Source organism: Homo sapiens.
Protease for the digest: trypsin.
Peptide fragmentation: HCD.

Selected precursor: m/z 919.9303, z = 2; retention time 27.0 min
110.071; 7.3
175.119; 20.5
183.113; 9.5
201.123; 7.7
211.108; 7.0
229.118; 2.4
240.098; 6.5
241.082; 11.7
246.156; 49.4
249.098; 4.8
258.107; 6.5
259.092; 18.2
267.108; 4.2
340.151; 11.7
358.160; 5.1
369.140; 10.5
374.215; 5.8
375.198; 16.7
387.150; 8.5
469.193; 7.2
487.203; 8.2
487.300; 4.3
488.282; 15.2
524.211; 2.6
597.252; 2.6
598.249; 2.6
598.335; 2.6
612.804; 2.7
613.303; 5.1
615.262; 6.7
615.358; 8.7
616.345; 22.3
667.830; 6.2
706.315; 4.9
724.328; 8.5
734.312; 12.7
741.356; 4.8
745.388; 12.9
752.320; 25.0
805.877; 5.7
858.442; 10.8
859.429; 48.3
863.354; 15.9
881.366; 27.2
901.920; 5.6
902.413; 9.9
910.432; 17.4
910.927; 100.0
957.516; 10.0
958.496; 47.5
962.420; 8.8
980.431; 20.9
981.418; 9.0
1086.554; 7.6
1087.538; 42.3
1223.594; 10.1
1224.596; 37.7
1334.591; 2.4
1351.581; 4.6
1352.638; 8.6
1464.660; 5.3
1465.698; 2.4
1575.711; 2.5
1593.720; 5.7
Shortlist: {"EVEEQHEVNEQLQ(+0.98)AR": "secure, 98%"}
Modified residues: deamidation on Q13; Formula: C75H119N23O31; Calculated monoisotopic mass: 1837.8442 Da; Mass error: +1.0 ppm; Bonds covered: 13 of 14; Protein match: Cingulin (CGN, Q9P2M7); Residues: 1134-1148; Organism: Homo sapiens
Assignments: prec-H2O++ = 910.927, y2 = 246.156, y7 = 859.429, y8 = 958.496, y9 = 1087.538, y10 = 1224.596, b7 = 881.366, b6 = 752.320, y5 = 616.345, b8 = 980.431, y1 = 175.119, internal-EE = 259.092, y3 = 375.198, b7-H2O = 863.354, y4 = 488.282, y6 = 745.388, b6-H2O = 734.312, b3-H2O = 340.151, internal-EE-H2O = 241.082, internal-EEQ-H2O = 369.140, b8-H2O = 962.420, b12-NH3++ = 724.328, internal-EEQ = 387.150, b4 = 487.203, a2 = 201.123, imm H = 110.071, b4-H2O = 469.193, b2-H2O = 211.108, b5 = 615.262, internal-EQ-H2O = 240.098, internal-EQ = 258.107, y11-H2O++ = 667.830, y13++ = 805.877, b13 = 1593.720, b12 = 1464.660, b3 = 358.160, y12++ = 741.356, internal-HE-H2O = 249.098, b11 = 1351.581, internal-HE = 267.108, y10++ = 612.804, internal-EEQH = 524.211, b5-H2O = 597.252, b13-H2O = 1575.711, b2 = 229.118